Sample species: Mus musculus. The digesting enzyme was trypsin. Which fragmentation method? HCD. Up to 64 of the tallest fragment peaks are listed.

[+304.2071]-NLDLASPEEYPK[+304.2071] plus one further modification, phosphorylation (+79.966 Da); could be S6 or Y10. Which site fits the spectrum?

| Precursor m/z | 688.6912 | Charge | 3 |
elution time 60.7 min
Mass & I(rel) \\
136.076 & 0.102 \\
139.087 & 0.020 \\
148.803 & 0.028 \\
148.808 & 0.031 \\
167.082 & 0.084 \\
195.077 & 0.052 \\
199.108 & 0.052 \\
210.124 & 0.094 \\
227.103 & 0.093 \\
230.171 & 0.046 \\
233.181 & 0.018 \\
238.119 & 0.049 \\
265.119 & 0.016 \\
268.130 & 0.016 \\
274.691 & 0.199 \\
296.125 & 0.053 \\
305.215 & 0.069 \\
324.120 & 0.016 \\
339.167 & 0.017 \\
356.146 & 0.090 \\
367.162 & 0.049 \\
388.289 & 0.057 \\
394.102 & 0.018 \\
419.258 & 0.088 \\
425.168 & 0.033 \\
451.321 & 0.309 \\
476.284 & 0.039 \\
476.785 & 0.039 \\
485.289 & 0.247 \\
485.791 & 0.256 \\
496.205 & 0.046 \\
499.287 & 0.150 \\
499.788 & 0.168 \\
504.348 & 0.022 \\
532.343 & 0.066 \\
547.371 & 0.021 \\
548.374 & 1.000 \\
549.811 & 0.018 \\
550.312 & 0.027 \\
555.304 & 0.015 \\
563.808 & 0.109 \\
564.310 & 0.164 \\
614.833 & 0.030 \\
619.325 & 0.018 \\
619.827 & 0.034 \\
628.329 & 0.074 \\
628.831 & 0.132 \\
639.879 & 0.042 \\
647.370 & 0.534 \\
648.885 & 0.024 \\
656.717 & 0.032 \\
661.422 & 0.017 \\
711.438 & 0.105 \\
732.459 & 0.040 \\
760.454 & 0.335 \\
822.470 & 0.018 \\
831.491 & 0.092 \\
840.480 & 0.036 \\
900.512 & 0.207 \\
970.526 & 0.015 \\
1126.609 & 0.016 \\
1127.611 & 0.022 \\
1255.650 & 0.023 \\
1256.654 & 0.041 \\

The modification is placed on S6, which gives [+304.2071]-NLDLAS[+79.9663]PEEYPK[+304.2071]. What is seen for y3 at 711.438 and y4 at 840.480 fits S6 and does not fit Y10.

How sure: 99%
Peak annotations: y1 451.321; y2 548.374; y2^2 274.691; y3 711.438; y4 840.480; b1 419.258; b2 532.343; b3 647.370; b4 760.454; b5 831.491; y4-H2O 822.470; b6-H3PO4 900.512; b8-H3PO4 1126.609; b9-H3PO4 1255.650; a2 504.348; a4 732.459; int(PE-CO) 199.108; int(PE) 227.103; int(PEE) 356.146; int(S[+79.9663]PE) 394.102; immonium Y 136.076; whole tag 305.215